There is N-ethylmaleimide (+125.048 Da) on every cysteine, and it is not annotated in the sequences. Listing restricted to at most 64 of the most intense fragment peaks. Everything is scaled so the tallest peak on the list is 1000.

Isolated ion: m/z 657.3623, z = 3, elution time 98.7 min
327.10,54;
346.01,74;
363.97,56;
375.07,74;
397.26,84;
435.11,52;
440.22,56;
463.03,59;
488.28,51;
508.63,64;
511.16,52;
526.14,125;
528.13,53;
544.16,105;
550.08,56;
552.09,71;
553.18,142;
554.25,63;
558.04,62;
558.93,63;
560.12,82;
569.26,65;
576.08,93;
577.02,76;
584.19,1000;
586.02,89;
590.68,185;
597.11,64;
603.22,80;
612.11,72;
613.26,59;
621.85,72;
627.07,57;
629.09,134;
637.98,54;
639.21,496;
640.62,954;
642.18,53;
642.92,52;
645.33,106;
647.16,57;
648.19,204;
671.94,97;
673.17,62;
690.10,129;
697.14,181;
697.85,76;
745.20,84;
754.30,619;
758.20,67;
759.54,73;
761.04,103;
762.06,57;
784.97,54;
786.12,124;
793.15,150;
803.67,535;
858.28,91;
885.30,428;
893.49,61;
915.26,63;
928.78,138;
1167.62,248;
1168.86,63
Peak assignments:
* 526.14 = y4
* 597.11 = y5 +A
* 793.15 = y7 +PV
* 1167.62 = y10 +PYN
* 584.19 = y10++
* 640.62 = y11++ +I
* 697.14 = y12++ +L
* 754.30 = y13++ +N
* 803.67 = y14++ +V
* 885.30 = y15++ +Y
* 590.68 = y15+++
* 928.78 = y16++ +S
* 363.97 = b3 +LSY
* 463.03 = b4 +V
* 690.10 = b6 +NL
* 346.01 = b3-H2O
* 560.12 = b5-NH3
* 397.26 = y3 or y7++
Ranked matches: {"LSYVNLIPYNPVAEHIK": "99%"}
Modifications: none; Elemental formula: C93H144N22O25; Mass error: -1.1 ppm; Backbone bonds with an ion: 10 of 16; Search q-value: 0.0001; Residues whose order the peaks leave open: P8-N10, P11-V12, E14-K17

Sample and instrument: Protein cleavage by trypsin. Acquired on Orbitrap Fusion Lumos with CID. Low-resolution MS/MS; allow 0.5 m/z on fragment masses.